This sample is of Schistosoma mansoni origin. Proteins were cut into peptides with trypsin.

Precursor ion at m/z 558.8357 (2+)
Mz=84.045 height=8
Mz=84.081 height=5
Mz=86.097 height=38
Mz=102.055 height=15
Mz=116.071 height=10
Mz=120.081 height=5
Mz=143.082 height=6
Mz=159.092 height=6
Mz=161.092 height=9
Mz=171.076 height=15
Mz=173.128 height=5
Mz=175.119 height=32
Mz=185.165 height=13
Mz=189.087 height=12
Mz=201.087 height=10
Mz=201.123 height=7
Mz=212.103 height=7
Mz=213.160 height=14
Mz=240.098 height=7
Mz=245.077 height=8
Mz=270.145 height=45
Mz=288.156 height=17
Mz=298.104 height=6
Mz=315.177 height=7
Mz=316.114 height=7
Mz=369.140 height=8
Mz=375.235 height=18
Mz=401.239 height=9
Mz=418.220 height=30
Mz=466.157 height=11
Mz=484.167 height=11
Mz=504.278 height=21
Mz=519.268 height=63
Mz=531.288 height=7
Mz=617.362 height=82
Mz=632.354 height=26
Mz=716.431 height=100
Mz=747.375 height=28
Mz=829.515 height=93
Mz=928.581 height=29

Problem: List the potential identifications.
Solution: STVLVLESLR, very strong

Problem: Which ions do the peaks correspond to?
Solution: 84.045 is immonium E-H2O, 86.097 is immonium L/I, 102.055 is immonium E, 161.092 is a2, 171.076 is b2-H2O, 173.128 is int(TV-CO), 175.119 is y1, 185.165 is int(VL-CO), 189.087 is b2, 201.123 is int(TV), 213.160 is int(VL), 270.145 is b3-H2O, 288.156 is b3, 375.235 is y3, 401.239 is b4, 504.278 is y4, 617.362 is y5, 716.431 is y6, 829.515 is y7, 928.581 is y8

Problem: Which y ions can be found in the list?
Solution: y1, y3, y4, y5, y6, y7 and y8.

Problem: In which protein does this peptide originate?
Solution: Kinesin light chain (A0A5K4E7T8), residues 25 to 34; number of other genes with the same peptide: 1.

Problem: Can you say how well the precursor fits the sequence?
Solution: The m/z calculates to 558.8348, so the error is +1.6 ppm.